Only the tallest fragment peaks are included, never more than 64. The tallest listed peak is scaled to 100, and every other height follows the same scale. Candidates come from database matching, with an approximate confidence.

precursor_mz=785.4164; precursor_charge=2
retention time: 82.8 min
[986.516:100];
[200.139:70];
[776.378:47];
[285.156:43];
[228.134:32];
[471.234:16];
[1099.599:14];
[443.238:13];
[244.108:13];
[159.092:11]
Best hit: [Carbamidomethyl]-GIGWIPIGSLDQEK
Confidence: 0.40
Measured neutral mass: 1568.818 Da
Identified fragments: 776.378: y7 | 986.516: y9 | 1099.599: y10 | 228.134: b2 | 285.156: b3 | 471.234: b4 | 200.139: a2 | 443.238: a4 | 244.108: int. GW | 159.092: Imm-W

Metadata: Origin (species): Mus musculus. Proteins were cut into peptides with trypsin. Instrument: Q Exactive.